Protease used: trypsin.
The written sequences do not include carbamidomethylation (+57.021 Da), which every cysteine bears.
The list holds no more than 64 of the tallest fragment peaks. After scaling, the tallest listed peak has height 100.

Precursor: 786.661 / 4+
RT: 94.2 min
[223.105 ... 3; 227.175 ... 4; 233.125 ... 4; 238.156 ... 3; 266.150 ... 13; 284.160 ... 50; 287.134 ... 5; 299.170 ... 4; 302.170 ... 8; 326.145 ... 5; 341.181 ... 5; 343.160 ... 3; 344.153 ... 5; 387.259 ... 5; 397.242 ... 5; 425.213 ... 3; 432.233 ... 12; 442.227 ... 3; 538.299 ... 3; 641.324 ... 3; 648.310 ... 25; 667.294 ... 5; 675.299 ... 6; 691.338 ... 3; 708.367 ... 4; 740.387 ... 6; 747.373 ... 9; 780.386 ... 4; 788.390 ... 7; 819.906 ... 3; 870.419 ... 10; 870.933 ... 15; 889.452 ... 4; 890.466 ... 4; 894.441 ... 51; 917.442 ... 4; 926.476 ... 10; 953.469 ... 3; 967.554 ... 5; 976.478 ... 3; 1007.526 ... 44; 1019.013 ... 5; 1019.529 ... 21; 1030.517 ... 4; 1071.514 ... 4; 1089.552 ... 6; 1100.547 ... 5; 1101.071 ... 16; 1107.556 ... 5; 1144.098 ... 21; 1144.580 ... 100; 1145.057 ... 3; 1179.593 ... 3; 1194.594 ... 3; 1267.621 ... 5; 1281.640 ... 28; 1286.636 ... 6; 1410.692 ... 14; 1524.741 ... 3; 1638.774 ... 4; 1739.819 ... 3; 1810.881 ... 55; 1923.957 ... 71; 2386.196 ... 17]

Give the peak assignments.
y3 +WAR at 432.233, y5 +SE at 648.310, y6 +V at 747.373, y7 +F at 894.441, y8 +I at 1007.526, y9 +H at 1144.580, y10 +H at 1281.640, y10++ at 641.324, y11 +E at 1410.692, y13 +DI at 1638.774, y13++ at 819.906, y14 +T at 1739.819, y14++ at 870.419, y15 +A at 1810.881, y16 +I at 1923.957, y17++ +I at 1019.013, y18++ +Y at 1100.547, y19++ +S at 1144.098, y20 +V at 2386.196, b3 +IST at 302.170, b11 at 1107.556, y16-H2O++ at 953.469, b3-H2O at 284.160, b4-H2O at 397.242, b8-H2O at 740.387, b10-H2O at 926.476, b11-H2O at 1089.552, int II at 227.175, int TGQ at 287.134, int GTGQ at 344.153

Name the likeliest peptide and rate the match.
1. ISTLGTGQVSYIIATDIEHHIFVSEWAR, 99%

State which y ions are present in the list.
y3, y5, y6, y7, y8, y9, y10, y11, y13, y14, y15, y16, y17, y18, y19 and y20.